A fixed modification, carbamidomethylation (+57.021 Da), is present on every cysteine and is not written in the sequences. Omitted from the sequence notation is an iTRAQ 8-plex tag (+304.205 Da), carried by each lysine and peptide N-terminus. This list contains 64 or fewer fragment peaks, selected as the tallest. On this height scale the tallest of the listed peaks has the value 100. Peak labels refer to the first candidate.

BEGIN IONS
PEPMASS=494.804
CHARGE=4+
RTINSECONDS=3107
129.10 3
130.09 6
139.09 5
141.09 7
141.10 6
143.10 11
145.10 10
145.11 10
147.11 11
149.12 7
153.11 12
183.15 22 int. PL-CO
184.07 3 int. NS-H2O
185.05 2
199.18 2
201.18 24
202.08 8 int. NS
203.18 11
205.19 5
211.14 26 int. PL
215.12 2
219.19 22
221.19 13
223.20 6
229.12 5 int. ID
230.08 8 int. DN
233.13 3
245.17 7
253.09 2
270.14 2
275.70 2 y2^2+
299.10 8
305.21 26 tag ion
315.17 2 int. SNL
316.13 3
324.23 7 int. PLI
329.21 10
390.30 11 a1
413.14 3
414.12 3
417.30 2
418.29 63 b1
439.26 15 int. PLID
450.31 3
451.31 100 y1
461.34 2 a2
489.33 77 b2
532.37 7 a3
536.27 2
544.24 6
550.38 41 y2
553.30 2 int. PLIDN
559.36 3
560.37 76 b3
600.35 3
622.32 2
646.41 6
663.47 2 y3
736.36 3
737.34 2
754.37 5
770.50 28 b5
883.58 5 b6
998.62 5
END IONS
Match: IAAPLIDNSNLVK (0.99)
Mods: only the fixed ones
Theoretical neutral mass: 1975.1927 Da
Share of listed intensity explained: 68%
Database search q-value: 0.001
Order not shown by the fragments: P4-L5, D7-N10

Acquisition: The sample analysed here came from Prorocentrum donghaiense. Sample details: material: cells; medium: K medium in filtered seawater (30 psu); itraq mix: 19, 22, 25 and 28 °C, two biological replicates each. Protease: trypsin. Precursors were fragmented using HCD; instrument: Q Exactive.